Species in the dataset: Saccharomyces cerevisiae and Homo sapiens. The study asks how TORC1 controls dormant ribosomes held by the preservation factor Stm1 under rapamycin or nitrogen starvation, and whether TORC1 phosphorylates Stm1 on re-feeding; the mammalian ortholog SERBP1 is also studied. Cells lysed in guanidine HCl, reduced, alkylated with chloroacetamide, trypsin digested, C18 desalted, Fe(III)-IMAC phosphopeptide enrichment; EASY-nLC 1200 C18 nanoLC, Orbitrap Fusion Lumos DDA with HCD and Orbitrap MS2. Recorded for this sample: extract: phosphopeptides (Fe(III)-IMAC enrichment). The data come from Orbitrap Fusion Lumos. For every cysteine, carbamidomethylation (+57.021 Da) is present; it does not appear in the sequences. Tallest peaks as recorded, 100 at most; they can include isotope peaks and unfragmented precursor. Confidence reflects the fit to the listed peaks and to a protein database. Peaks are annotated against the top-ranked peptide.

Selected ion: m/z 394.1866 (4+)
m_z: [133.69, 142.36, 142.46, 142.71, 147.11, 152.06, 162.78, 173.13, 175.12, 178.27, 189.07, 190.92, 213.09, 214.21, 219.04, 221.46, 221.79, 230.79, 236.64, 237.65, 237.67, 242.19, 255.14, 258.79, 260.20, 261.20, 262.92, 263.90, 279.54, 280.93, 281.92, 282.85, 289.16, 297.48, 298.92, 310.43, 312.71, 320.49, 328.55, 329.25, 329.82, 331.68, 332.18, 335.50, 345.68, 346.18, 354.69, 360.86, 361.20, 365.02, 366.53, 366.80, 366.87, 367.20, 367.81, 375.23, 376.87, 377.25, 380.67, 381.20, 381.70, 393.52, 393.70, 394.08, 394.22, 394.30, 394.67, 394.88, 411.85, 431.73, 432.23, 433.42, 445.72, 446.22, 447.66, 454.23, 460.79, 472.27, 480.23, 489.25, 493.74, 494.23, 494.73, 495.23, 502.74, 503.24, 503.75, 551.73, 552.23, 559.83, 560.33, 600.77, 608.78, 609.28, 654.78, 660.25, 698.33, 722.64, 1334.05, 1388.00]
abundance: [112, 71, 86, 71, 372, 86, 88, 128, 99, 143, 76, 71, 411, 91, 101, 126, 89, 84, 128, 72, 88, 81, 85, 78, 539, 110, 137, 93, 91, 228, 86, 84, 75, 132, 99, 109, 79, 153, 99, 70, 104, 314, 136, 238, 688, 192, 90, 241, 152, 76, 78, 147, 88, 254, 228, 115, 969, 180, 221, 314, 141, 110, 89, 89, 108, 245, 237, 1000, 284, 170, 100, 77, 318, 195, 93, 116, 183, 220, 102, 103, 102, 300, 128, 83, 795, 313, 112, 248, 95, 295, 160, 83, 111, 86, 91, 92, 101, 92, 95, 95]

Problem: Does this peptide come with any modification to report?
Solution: Affirmative: phosphorylation on S3.

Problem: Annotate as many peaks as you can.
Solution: 147.11 [y1]; 260.20 [y2]; 375.23 [y3]; 472.27 [y4]; 236.64 [y4 2+]; 551.73 [b9 2+]; 242.19 [y2-H2O]; 698.33 [y6-NH3]; 345.68 [b6-H3PO4 2+]; 381.20 [b7-H3PO4 2+]; 445.72 [b8-H3PO4 2+]; 502.74 [b9-H3PO4 2+]; 608.78 [b11-H3PO4 2+]; 261.20 [y2 13C]; 346.18 [b6-H3PO4 2+ 13C]; 381.70 [b7-H3PO4 2+ 13C]; 446.22 [b8-H3PO4 2+ 13C]; 503.24 [b9-H3PO4 2+ 13C]; 503.75 [b9-H3PO4 2+ 13C2]; 552.23 [b9 2+ 13C]; 609.28 [b11-H3PO4 2+ 13C]

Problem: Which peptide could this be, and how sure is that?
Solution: RNS[Phospho]RGHAENPDIK [99%]

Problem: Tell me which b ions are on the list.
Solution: b9.

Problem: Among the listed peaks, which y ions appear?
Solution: y1, y2, y3 and y4.